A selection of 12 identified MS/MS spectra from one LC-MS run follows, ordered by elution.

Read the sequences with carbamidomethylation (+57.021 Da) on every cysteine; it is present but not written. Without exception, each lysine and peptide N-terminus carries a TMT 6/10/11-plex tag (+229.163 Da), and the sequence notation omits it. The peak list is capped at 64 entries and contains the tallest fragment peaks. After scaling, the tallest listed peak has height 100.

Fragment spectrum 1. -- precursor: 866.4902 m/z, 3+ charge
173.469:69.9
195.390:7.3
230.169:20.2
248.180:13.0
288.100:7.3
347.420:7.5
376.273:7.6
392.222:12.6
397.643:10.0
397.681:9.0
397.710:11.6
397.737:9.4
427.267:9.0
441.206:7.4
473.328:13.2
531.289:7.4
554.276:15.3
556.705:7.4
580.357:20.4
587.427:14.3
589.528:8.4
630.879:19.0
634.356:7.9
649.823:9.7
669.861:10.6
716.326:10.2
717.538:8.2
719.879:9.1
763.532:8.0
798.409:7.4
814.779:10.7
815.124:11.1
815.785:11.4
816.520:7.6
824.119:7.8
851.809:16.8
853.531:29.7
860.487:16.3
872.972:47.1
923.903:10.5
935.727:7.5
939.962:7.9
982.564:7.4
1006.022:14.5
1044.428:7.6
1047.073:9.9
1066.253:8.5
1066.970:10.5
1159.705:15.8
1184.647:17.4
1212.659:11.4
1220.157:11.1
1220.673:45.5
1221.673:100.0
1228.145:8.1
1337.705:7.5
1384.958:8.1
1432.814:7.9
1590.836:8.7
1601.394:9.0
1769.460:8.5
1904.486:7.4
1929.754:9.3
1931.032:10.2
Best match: KHEPEEETPAKEEK
Reliability: almost certain, 99%
Peak assignments: y1 +K = 376.27, y3 +EE = 634.36, y6 +PAK = 1159.71, y6^2 = 580.36, y7^2 +T = 630.88, y11^2 = 872.97, y13^2 +HE = 1006.02, b1 +K = 587.43, b3 +HE = 853.53, b3^2 = 427.27, b7 = 1337.71, b8^2 +T = 719.88, b11^2 +PAK = 982.56, b12^2 +E = 1047.07, p-H2O^3 = 860.49, tag ion = 230.17

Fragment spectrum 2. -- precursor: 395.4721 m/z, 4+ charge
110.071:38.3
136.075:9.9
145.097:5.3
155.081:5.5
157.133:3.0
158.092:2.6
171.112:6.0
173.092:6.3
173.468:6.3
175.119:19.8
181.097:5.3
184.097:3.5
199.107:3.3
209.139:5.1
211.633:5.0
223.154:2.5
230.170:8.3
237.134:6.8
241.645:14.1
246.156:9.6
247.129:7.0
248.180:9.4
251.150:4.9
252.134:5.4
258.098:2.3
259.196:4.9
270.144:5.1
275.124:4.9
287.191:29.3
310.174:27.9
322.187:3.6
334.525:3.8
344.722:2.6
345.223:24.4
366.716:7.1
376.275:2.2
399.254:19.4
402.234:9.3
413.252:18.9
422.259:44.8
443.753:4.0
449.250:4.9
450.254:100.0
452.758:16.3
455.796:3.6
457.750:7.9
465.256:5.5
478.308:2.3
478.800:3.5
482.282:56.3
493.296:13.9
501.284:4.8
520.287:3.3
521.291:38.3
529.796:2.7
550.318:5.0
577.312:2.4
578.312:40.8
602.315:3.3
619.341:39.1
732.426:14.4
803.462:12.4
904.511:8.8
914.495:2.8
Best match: GYAGPTALHHVAR
Reliability: almost certain, 99%
Peak assignments: y1 +R = 175.12, y2 +A = 246.16, y3 +V = 345.22, y4 +H = 482.28, y4^2 = 241.65, y5 +H = 619.34, y5^2 = 310.17, y6 +L = 732.43, y6^2 = 366.72, y7 +A = 803.46, y7^2 = 402.23, y8 +T = 904.51, y8^2 = 452.76, y9^2 +P = 501.28, y9^3 = 334.53, y10^2 +G = 529.80, b1 +G = 287.19, b2 +Y = 450.25, b3 +A = 521.29, b4 +G = 578.31, y1-NH3 = 158.09, y4-NH3 = 465.26, y5-NH3 = 602.32, y8-H2O^2 = 443.75, a1 = 259.20, a2 = 422.26, a3 = 493.30, a4 = 550.32, internal TA-CO = 145.10, internal GP = 155.08, internal VA = 171.11, internal TA = 173.09, internal PT-H2O = 181.10, internal PT = 199.11, internal HV-CO = 209.14, internal LH-CO = 223.15, internal HV = 237.13, internal HH-CO = 247.13, internal LH = 251.15, internal PTA-H2O = 252.13, internal PTA = 270.14, internal HH = 275.12, internal ALH = 322.19, internal PTALH = 520.29, imm(H) = 110.07, imm(Y) = 136.08, tag ion = 230.17

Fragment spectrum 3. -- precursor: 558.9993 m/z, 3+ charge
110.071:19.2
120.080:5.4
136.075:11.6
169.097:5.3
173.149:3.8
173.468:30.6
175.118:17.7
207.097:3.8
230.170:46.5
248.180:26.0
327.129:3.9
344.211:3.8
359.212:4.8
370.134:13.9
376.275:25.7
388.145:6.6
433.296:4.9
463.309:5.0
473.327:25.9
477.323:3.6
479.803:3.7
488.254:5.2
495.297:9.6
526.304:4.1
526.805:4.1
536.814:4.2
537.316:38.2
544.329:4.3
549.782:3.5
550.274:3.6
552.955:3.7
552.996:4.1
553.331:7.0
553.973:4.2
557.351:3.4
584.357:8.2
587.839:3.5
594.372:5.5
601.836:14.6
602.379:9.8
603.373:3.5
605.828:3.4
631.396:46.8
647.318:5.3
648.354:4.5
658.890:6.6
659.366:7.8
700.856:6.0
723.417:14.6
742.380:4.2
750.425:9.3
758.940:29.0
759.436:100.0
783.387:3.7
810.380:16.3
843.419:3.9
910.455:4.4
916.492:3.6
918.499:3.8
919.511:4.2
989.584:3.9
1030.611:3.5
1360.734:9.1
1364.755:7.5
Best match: EELKDEPK
Reliability: almost certain, 99%
Peak assignments: y1 +K = 376.28, y2 +P = 473.33, y6^2 = 594.37, y7^2 +E = 658.89, b1 +E = 359.21, b2 +E = 488.25, b4^2 +LK = 479.80, b5^2 +D = 537.32, b6^2 +E = 601.84, y3-H2O = 584.36, p-H2O^3 = 553.00, tag ion = 230.17, p-H2O^3 iso1 = 553.33

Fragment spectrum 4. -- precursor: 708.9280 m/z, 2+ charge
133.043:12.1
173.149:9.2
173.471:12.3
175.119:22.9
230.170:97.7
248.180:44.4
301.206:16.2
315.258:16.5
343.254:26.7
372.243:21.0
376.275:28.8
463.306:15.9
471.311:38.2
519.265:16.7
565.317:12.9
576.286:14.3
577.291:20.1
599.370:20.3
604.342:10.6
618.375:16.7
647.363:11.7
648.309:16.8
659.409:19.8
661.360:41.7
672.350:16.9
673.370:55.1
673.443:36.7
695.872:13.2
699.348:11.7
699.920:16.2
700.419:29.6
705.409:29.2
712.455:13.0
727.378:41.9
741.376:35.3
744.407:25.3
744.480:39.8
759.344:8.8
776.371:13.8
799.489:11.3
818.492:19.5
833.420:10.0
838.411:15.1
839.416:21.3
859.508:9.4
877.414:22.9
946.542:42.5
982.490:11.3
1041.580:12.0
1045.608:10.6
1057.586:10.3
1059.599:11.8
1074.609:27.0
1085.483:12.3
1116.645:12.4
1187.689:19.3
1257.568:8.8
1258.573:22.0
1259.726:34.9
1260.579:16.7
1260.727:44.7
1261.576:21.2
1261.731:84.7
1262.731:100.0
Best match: IQQLSGGQK
Reliability: almost certain, 99%
Peak assignments: y1 +K = 376.28, y4 +GGQ = 618.38, y5 +S = 705.41, y6 +L = 818.49, y7 +Q = 946.54, y8 +Q = 1074.61, b1 +I = 343.25, b2 +Q = 471.31, b3 +Q = 599.37, b4 +L = 712.46, b5 +S = 799.49, b8 +GGQ = 1041.58, y8-NH3 = 1057.59, a1 = 315.26, p-H2O^2 = 699.92, p-NH3^2 = 700.42, tag ion = 230.17

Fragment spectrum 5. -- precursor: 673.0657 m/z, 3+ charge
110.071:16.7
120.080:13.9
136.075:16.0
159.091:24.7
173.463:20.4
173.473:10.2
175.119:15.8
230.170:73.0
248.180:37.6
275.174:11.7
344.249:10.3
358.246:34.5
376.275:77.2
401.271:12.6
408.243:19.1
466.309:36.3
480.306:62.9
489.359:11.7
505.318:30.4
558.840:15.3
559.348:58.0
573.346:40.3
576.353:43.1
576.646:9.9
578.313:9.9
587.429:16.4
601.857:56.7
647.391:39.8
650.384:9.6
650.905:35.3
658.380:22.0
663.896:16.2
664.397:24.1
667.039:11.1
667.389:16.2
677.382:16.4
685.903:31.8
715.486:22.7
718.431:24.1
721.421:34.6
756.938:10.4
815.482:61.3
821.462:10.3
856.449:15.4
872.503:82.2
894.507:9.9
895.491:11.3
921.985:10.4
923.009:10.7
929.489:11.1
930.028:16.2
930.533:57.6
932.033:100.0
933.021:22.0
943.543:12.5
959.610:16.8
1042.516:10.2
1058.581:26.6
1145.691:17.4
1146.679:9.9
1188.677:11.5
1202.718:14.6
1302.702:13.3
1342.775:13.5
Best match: KQPFWGPAAAEK
Reliability: almost certain, 99%
Peak assignments: y1 +K = 376.28, y2 +E = 505.32, y3 +A = 576.35, y4 +A = 647.39, y5 +A = 718.43, y6 +P = 815.48, y6^2 = 408.24, y7 +G = 872.50, y8 +W = 1058.58, y10 +PF = 1302.70, b1 +K = 587.43, b2 +Q = 715.49, b2^2 = 358.25, b4 +PF = 959.61, b4^2 = 480.31, b5 +W = 1145.69, b5^2 = 573.35, b6 +G = 1202.72, b6^2 = 601.86, b7^2 +P = 650.38, b8^2 +A = 685.90, b9^2 +A = 721.42, b10^2 +A = 756.94, b11^2 +E = 821.46, b8-NH3^2 = 677.38, p-NH3^3 = 667.39, imm(F) = 120.08, imm(W) = 159.09, tag ion = 230.17

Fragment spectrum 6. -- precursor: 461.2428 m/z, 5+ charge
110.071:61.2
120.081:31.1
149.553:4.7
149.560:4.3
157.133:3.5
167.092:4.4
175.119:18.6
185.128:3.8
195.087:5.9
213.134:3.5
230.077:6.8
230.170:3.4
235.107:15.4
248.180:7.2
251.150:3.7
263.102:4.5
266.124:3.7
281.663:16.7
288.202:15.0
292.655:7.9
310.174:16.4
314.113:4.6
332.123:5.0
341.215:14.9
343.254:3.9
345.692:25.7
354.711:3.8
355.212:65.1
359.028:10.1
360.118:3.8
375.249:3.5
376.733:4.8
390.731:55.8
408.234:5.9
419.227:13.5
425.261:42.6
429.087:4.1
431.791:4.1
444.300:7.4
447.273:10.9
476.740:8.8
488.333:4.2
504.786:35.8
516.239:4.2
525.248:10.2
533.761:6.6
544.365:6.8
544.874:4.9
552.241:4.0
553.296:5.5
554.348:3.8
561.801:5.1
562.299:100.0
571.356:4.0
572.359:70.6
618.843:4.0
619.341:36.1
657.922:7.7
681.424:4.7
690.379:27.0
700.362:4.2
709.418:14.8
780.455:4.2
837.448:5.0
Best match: LTQHALDDLNDFAGHHLR
Reliability: almost certain, 99%
Peak assignments: y1 +R = 175.12, y2 +L = 288.20, y3 +H = 425.26, y3^2 = 213.13, y4^2 +H = 281.66, y5 +G = 619.34, y5^2 = 310.17, y6 +A = 690.38, y6^2 = 345.69, y7 +F = 837.45, y7^2 = 419.23, y8^2 +D = 476.74, y9^2 +N = 533.76, b1 +L = 343.25, b2 +T = 444.30, b3 +Q = 572.36, b4 +H = 709.42, b4^2 = 355.21, b5 +A = 780.46, b5^2 = 390.73, b6^2 +L = 447.27, b7^2 +D = 504.79, b8^2 +D = 562.30, b9^2 +L = 618.84, y3-NH3 = 408.23, y9-NH3^2 = 525.25, b3-H2O = 554.35, b8-H2O^2 = 553.30, a3 = 544.37, a4 = 681.42, internal AL-CO = 157.13, internal GH-CO = 167.09, internal AL = 185.13, internal GH = 195.09, internal ND = 230.08, internal DF-CO = 235.11, internal HL = 251.15, internal DF = 263.10, internal QH = 266.12, imm(H) = 110.07, imm(F) = 120.08, tag ion = 230.17

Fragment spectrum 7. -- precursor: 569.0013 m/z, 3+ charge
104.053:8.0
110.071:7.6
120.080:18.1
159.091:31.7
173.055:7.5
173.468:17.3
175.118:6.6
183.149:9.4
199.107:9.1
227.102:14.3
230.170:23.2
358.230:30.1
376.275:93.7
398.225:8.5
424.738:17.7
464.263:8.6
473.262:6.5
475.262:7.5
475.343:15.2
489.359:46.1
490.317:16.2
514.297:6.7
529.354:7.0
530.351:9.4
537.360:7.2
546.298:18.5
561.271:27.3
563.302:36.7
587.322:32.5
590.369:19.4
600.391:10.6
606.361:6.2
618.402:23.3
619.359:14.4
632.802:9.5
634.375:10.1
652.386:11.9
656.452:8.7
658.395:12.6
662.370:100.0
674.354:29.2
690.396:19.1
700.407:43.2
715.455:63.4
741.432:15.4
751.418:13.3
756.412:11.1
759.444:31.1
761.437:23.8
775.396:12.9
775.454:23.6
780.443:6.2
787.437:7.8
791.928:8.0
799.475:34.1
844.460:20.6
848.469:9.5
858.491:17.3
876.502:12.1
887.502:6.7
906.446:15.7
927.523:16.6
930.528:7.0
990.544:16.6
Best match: FGEVITNPEIK
Reliability: almost certain, 99%
Peak assignments: y1 +K = 376.28, y2 +I = 489.36, y3 +E = 618.40, y4 +P = 715.46, y4^2 = 358.23, b3 +FGE = 563.30, b4 +V = 662.37, b5 +I = 775.45, b6 +T = 876.50, b7 +N = 990.54, y3-H2O = 600.39, b6-H2O = 858.49, a4 = 634.38, internal PE-CO = 199.11, internal PE = 227.10, imm(F) = 120.08, tag ion = 230.17
Probably mixed in: DIELVMTQANVSR (3+), giving y1 = 175.12, y4 = 475.26, y5 = 546.30, b3 = 587.32, y6 = 674.35, b4 = 700.41, b5 = 799.48, y8 = 906.45

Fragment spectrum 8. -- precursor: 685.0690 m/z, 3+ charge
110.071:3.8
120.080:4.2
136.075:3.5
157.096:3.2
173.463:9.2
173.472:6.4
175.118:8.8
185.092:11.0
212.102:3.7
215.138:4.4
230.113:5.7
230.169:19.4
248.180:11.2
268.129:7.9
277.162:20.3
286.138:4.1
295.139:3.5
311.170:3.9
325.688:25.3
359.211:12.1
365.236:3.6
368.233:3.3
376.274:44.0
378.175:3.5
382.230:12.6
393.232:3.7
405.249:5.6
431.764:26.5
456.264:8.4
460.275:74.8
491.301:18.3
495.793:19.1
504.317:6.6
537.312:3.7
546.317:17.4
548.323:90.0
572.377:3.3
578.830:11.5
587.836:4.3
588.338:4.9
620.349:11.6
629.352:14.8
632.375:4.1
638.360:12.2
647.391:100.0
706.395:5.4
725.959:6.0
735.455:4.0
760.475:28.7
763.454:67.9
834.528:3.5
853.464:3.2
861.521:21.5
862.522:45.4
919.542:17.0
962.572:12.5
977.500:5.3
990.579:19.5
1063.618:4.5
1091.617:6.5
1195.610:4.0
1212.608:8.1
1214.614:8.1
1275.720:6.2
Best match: EPPPLVGATTTIVGDK
Reliability: almost certain, 99%
Peak assignments: y1 +K = 376.27, y2 +D = 491.30, y3 +G = 548.32, y4 +V = 647.39, y5 +I = 760.48, y6 +T = 861.52, y7 +T = 962.57, y8 +T = 1063.62, b1 +E = 359.21, b2 +P = 456.26, b5 +PPL = 763.45, b6 +V = 862.52, b7 +G = 919.54, b8 +A = 990.58, b9 +T = 1091.62, b11-H2O = 1275.72, a5 = 735.46, a6 = 834.53, internal VG = 157.10, internal GAT-H2O = 212.10, internal TI = 215.14, internal GAT = 230.11, internal PPPL = 405.25, internal PPPLV = 504.32, tag ion = 230.17
Probably mixed in: YLAEFAVGDR (2+), giving y1 = 175.12, b4 = 706.40, b5 = 853.46, y9 = 977.50, b9 = 1195.61

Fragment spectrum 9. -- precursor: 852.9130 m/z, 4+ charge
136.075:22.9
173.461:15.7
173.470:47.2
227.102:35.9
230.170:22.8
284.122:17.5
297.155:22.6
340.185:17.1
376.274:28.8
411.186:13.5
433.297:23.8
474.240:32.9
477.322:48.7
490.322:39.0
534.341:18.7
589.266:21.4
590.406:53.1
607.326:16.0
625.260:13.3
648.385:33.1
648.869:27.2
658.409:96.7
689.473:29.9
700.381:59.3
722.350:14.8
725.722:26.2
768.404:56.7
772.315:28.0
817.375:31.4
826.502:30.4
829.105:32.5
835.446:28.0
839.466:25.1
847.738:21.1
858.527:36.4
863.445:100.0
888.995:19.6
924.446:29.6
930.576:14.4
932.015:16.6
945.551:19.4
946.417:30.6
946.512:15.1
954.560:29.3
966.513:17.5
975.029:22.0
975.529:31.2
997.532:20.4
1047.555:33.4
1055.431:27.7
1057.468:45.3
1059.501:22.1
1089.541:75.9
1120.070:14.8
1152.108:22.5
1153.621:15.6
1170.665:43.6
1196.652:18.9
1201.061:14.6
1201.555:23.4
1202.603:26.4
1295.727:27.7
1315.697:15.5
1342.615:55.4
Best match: FLPAPAQQNVPPESMTEPADLEEVDNANR
Reliability: highly likely, 90%
Peak assignments: y4 = 474.24, y5 +D = 589.27, y7 +EV = 817.38, y8 +E = 946.42, y9 +L = 1059.50, y12 +PAD = 1342.62, y19^2 = 1057.47, b2 +FL = 490.32, b4 +PA = 658.41, b6 +PA = 826.50, b7 +Q = 954.56, b9 +QN = 1196.65, b10 +V = 1295.73, internal PAD = 284.12, internal PAQ = 297.16, internal PPES = 411.19, tag ion = 230.17

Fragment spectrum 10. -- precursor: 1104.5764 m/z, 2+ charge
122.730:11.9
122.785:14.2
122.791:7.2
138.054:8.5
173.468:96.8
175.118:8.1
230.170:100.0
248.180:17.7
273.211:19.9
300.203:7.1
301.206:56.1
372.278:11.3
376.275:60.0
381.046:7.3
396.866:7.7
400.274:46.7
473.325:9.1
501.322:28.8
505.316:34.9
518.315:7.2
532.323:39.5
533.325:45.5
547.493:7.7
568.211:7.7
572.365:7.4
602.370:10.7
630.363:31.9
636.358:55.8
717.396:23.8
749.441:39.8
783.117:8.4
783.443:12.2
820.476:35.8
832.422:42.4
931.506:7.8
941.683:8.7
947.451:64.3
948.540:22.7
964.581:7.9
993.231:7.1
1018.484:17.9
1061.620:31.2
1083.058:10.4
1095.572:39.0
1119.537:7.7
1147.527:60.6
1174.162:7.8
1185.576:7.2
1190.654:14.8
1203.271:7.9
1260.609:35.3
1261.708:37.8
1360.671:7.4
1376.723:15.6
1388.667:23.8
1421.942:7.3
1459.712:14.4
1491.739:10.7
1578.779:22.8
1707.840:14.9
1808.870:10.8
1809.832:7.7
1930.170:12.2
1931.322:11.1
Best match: AVTESDDAELQALMEK
Reliability: almost certain, 99%
Peak assignments: y1 +K = 376.28, y2 +E = 505.32, y3 +M = 636.36, y4 +L = 749.44, y5 +A = 820.48, y6 +Q = 948.54, y7 +L = 1061.62, y8 +E = 1190.65, y9 +A = 1261.71, y10 +D = 1376.72, y11 +D = 1491.74, y12 +S = 1578.78, y13 +E = 1707.84, y14 +T = 1808.87, b1 +A = 301.21, b2 +V = 400.27, b3 +T = 501.32, b4 +E = 630.36, b5 +S = 717.40, b6 +D = 832.42, b7 +D = 947.45, b8 +A = 1018.48, b9 +E = 1147.53, b10 +L = 1260.61, b11 +Q = 1388.67, b12 +A = 1459.71, y6-NH3 = 931.51, a1 = 273.21, a2 = 372.28, a3 = 473.33, a4 = 602.37, a9 = 1119.54, a11 = 1360.67, p-H2O^2 = 1095.57, tag ion = 230.17

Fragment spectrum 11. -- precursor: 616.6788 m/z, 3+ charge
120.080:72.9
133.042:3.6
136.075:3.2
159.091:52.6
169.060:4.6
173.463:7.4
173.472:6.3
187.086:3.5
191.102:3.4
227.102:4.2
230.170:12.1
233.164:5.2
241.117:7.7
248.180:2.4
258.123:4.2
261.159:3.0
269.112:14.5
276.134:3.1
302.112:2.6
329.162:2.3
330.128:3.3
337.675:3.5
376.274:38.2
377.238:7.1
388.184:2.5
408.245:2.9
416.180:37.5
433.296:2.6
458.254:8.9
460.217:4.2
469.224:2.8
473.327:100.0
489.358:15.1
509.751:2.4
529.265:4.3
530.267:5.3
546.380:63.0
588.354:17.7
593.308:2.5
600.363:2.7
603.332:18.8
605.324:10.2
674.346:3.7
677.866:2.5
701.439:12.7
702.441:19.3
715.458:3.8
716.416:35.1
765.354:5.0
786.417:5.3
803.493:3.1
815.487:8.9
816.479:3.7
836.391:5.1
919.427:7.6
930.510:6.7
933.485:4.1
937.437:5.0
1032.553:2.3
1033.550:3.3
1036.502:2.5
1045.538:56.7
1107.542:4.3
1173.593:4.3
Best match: FPEIVDDWAGLK
Reliability: almost certain, 99%
Peak assignments: y1 +K = 376.27, y2 +L = 489.36, y3 +G = 546.38, y5 +WA = 803.49, y7 +DD = 1033.55, b1 +F = 377.24, b3 +PE = 603.33, b4 +I = 716.42, b5 +V = 815.49, b6 +D = 930.51, b7 +D = 1045.54, internal PE = 227.10, internal WA = 258.12, internal DW = 302.11, internal VDD = 330.13, imm(F) = 120.08, imm(W) = 159.09, tag ion = 230.17

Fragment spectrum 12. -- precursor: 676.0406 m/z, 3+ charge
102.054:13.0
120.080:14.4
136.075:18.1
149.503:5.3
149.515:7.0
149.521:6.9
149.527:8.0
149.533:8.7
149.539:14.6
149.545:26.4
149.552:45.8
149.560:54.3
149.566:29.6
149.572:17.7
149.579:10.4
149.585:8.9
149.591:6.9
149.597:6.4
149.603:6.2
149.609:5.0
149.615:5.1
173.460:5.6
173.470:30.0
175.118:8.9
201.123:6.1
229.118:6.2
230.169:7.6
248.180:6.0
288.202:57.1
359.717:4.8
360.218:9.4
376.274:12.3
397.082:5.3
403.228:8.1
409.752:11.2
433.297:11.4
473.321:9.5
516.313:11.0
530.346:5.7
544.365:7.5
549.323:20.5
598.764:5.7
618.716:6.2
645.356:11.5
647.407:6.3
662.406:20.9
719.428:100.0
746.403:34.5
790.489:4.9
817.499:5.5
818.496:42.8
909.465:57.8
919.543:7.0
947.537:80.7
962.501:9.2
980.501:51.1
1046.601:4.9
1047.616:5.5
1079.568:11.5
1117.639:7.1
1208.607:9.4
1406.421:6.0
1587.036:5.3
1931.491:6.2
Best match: FTALGVEVAYTEIDIR
Reliability: almost certain, 99%
Peak assignments: y1 +R = 175.12, y2 +I = 288.20, y3 +D = 403.23, y4 +I = 516.31, y5 +E = 645.36, y6 +T = 746.40, y7 +Y = 909.47, y8 +A = 980.50, y9 +V = 1079.57, y10 +E = 1208.61, b3 +FTA = 549.32, b4 +L = 662.41, b5 +G = 719.43, b6 +V = 818.50, b7 +E = 947.54, b8 +V = 1046.60, b9 +A = 1117.64, y8-H2O = 962.50, a7 = 919.54, internal VE-CO = 201.12, internal VE = 229.12, imm(E) = 102.05, imm(F) = 120.08, imm(Y) = 136.08, tag ion = 230.17

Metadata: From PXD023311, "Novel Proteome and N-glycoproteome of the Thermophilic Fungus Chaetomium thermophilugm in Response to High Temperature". Sample species: Thermochaetoides thermophila. Conditions of this sample: strain: CGMCC 3.17990; material: mycelium; medium: CCM medium; time: 3 days growth; temperature: 30, 50 and 55 °C mixed in one TMT set; fraction: 3. Proteolysis was carried out with trypsin. Tandem mass spectra were obtained on Q Exactive Plus by means of HCD fragmentation.